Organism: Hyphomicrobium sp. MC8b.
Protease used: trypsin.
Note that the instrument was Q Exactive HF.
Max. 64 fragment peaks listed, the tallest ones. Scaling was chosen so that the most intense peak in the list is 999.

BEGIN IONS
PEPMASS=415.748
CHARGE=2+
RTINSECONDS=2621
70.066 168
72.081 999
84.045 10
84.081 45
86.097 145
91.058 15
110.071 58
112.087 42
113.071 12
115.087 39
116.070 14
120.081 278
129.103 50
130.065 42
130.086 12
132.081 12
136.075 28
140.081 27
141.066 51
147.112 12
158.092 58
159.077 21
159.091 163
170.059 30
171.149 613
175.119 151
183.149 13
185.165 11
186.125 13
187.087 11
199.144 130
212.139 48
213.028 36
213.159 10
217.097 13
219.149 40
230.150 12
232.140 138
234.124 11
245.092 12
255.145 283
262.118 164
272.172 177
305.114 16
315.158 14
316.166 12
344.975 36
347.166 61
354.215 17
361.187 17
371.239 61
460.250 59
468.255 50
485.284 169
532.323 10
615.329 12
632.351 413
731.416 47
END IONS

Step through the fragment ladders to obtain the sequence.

Neutral mass 829.481 Da (precursor m/z 415.748, 2+).

y ladder as read from the C-terminus, with water plus a proton (19.018) as the base:
y1 175.119: +156.101 = R
y2 272.172: +97.053 = P
y3 371.239: +99.067 = V
y4 485.284: +114.045 = N
y5 632.351: +147.067 = F
y6 731.416: +99.065 = V
MH+ exceeds the last y ion by 99.07, corresponding to V

The b ions, taken from the N-terminus, build up from a proton (1.007):
b2 199.144: +198.137 = perhaps V + V
b4 460.250: +261.106 = possibly F + N
Delta mass, final b ion to full peptide (MH+ minus water): 352.23 = a gap, left open

VVFNVPR, calculated mass 829.481 Da, is the peptide that was matched.

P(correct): 0.99
Interpreted peaks: immonium P 70.066; immonium V 72.081; immonium R-NH3 112.087; immonium F 120.081; y1-NH3 158.092; a2 171.149; y1 175.119; b2 199.144; int(FN-CO) 234.124; y2-NH3 255.145; int(FN) 262.118; y2 272.172; y3-NH3 354.215; int(VFN) 361.187; y3 371.239; b4 460.250; y4-NH3 468.255; y4 485.284; y5-NH3 615.329; y5 632.351; y6 731.416